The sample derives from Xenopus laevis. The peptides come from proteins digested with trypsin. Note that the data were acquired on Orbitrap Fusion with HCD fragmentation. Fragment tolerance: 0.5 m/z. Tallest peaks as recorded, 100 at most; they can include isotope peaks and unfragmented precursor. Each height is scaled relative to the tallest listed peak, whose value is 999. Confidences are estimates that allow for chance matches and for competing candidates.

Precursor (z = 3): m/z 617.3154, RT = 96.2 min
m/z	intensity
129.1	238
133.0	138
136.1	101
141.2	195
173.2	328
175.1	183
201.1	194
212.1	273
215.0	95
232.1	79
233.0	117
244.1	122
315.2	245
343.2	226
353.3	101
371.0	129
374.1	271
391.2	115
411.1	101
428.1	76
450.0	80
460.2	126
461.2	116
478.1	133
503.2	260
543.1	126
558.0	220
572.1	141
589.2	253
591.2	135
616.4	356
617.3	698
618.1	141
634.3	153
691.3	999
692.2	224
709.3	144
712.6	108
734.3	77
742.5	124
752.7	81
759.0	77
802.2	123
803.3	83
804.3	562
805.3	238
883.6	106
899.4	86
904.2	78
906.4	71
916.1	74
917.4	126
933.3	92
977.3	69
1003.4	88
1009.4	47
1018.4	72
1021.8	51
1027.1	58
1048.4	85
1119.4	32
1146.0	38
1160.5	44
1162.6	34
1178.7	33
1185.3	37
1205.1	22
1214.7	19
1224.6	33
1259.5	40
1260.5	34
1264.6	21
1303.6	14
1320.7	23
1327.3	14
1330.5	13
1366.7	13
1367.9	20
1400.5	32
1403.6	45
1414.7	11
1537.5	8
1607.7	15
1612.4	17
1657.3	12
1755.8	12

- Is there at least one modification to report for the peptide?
  No, none.

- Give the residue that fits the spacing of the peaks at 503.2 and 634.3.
  The spacing comes out at 131.1. That corresponds to methionine (M), residue mass 131.0.

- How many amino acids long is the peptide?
  A total of 17 residues.

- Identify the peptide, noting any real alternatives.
  SLNYLPNMILGMEAAGR
P(correct): 0.99
Could also be: -

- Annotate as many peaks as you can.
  {"136.1": "immonium Y", "173.2": "a2+", "175.1": "y1+", "201.1": "b2+", "215.0": "y2-NH3+", "232.1": "y2+", "315.2": "b3+", "374.1": "y4+", "460.2": "b4-H2O+", "478.1": "b4+", "503.2": "y5+", "591.2": "b5+", "634.3": "y6+", "691.3": "y7+", "692.2": "y7+ iso1", "802.2": "b7+", "803.3": "b7+ iso1", "804.3": "y8+", "805.3": "y8+ iso1", "899.4": "y9-H2O+", "917.4": "y9+", "933.3": "b8+", "1048.4": "y10+", "1162.6": "y11+", "1259.5": "y12+", "1260.5": "y12+ iso1"}

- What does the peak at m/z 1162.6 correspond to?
  m/z 1162.6, ion y11+, the last 11 residues (NMILGMEAAGR), charge 1+.

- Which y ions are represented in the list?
  y1, y2, y4, y5, y6, y7, y8, y9, y10, y11 and y12.

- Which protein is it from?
  Pyruvate carboxylase (LOC108715122, A0A1L8GCZ4), residues 679 to 695; number of other genes with the same peptide: 1.

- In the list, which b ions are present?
  b2, b3, b4, b5, b7 and b8.